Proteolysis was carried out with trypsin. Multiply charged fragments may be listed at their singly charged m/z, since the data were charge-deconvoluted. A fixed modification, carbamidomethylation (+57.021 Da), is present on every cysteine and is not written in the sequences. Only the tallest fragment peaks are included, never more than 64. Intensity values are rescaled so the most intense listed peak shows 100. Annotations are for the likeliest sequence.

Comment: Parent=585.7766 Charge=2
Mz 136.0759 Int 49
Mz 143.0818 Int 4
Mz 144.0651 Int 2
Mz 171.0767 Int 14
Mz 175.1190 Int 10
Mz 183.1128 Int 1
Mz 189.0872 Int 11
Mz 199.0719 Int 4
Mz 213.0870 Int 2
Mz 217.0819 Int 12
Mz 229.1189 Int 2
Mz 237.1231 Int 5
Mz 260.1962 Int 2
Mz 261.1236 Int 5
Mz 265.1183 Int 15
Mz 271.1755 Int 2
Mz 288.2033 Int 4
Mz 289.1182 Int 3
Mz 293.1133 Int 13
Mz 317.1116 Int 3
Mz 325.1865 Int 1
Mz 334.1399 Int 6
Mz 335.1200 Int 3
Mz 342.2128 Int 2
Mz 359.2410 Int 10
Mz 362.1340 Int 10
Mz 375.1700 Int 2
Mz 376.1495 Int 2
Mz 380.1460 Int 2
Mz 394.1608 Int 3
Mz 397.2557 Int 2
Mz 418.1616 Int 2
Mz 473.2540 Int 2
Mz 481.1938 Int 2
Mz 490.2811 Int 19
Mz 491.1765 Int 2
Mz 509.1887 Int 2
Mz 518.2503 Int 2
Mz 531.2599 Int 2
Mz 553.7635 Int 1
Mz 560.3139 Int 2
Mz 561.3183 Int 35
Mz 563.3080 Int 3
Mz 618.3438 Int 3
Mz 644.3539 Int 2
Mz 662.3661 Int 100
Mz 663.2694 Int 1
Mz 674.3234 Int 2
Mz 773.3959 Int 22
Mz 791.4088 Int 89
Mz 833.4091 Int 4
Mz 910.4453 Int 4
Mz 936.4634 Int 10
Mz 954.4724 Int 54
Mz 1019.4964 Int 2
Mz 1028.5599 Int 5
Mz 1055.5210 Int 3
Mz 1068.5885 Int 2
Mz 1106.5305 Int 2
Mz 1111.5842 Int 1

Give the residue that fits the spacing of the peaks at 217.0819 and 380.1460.
That is a gap of 163.0641, so it matches tyrosine (Y) (residue mass 163.0633).

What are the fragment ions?
175.12 -> y1 +R, 288.20 -> y2 +I, 359.24 -> y3 +A, 490.28 -> y4 +M, 561.32 -> y5 +A, 662.37 -> y6 +T, 791.41 -> y7 +E, 954.47 -> y8 +Y, 1055.52 -> y9 +T, 217.08 -> b2 +N(deam)T, 380.15 -> b3 +Y, 509.19 -> b4 +E, 271.18 -> y2-NH3, 342.21 -> y3-NH3, 473.25 -> y4-NH3, 644.35 -> y6-H2O, 773.40 -> y7-H2O, 936.46 -> y8-H2O, 199.07 -> b2-H2O, 362.13 -> b3-H2O, 491.18 -> b4-H2O, 663.27 -> b6-H2O, 189.09 -> a2, 481.19 -> a4, 237.12 -> internal TY-CO, 265.12 -> internal TY, 293.11 -> internal YE, 375.17 -> internal TAMA, 376.15 -> internal TYE-H2O, 394.16 -> internal TYE, 136.08 -> Imm-Y

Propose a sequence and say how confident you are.
N(deam)TYETAMAIR
Certainty: 99%
Other contenders: none in contention

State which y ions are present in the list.
y1, y2, y3, y4, y5, y6, y7, y8 and y9.

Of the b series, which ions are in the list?
b2, b3 and b4.

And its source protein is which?
Large ribosomal subunit protein uL22 (LOC118274213, A0A2H1WTK7, Spodoptera frugiperda), residues 28 to 37; it is shared, with other genes numbering 1.